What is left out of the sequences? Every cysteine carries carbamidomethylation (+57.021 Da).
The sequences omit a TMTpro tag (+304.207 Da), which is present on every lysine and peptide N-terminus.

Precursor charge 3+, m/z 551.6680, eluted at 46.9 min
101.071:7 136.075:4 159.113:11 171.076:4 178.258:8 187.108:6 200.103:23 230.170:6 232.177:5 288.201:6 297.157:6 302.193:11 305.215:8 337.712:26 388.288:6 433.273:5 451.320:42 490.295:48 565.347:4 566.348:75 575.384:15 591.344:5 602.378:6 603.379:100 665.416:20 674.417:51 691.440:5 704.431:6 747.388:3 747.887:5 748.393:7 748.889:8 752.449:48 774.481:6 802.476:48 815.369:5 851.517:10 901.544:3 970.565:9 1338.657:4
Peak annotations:
mz,ion
451.320,y1 +K
566.348,y2 +D
665.416,y3 +V
752.449,y4 +S
851.517,y5 +V
433.273,b2 +GA
490.295,b3 +G
603.379,b4 +I
674.417,b5 +A
802.476,b6 +Q
901.544,b7 +V
970.565,b8-H2O
575.384,a4
774.481,a6
159.113,int. VS-CO
187.108,int. VS
200.103,int. AQ
101.071,imm Q
305.215,cleaved tag
Possible identities: {"GAGIAQVSVDK": "99%"}
Modified residues: only the fixed ones
Calculated mass: 1651.9754 Da
Mass error: +4.1 ppm
Cleavages seen: 9 of 10
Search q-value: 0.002
Source protein: Trifunctional enzyme subunit alpha, mitochondrial (Hadha, Q8BMS1)
Location: 373-383
Organism: Mus musculus
Neutral mass: 1651.982 Da
Order not fixed by the main ion series: G1-A2

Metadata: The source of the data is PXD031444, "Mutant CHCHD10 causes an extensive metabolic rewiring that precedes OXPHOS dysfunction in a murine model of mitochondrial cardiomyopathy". The sample material stems from Mus musculus. Recorded for this sample: material: heart. Proteins were digested with trypsin. The measurements used Orbitrap Fusion Lumos as the mass spectrometer and HCD for fragmentation.